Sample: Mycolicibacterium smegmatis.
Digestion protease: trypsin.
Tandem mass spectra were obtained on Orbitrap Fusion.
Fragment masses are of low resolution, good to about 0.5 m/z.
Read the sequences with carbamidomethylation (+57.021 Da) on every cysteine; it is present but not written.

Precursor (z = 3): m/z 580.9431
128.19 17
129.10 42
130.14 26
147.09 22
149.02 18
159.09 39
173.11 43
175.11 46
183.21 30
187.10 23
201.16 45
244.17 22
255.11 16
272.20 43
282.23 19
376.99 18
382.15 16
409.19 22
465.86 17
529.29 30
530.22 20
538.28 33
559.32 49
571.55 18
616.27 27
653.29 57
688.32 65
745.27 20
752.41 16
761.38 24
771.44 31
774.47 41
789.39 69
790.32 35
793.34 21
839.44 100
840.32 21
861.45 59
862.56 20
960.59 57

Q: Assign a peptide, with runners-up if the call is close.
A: TRDGEETISVDEHPR - confident

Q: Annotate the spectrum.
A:
y1: 175.11
b3++: 187.10
y2-NH3: 255.11
y2: 272.20
y6++: 376.99
y3: 409.19
y4: 538.28
b5: 559.32
y5: 653.29
b6: 688.32
y6: 752.41
b7: 789.39
b7 M+1: 790.32
y7: 839.44
y7 M+1: 840.32

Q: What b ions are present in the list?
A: b3, b5, b6 and b7.

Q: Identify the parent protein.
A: Probable acetyl-CoA acetyltransferase (MSMEG_2207, A0QUH3), residues 212 to 226 (not unique: other genes encoding it, 1).

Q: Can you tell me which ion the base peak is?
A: For m/z 839.44, the assignment is y7: the last 7 residues (SVDEHPR), charge 1+.